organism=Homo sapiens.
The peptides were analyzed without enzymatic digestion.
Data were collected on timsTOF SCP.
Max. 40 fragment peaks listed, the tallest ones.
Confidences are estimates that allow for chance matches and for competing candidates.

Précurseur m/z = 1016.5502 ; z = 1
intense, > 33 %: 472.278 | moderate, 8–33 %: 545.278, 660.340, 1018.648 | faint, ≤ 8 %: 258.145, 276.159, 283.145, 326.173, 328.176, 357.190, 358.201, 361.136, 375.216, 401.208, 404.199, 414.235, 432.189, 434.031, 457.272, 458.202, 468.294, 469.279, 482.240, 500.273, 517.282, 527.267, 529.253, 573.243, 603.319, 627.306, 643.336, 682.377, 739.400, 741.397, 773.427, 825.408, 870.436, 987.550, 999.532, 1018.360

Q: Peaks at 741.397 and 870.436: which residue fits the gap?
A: They sit 129.039 apart, and that matches glutamate (E) (residue mass 129.043).

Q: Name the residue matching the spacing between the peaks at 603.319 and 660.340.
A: It works out to 57.021, which fits glycine (G) (residue mass 57.021).

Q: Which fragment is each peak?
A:
mz,ion
258.145,y2-H2O
276.159,y2
326.173,PVE internal
414.235,b5
472.278,y4
517.282,a6
527.267,b6-H2O
545.278,b6
603.319,y5
660.340,y6
741.397,b8
773.427,y7
870.436,b9
999.532,p-NH3

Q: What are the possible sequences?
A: ATAIGMPVEK
Estimated confidence: 99%

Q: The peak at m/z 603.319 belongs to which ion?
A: The peak at m/z 603.319 comes from y5, that is, the last 5 residues (MPVEK), charge 1+.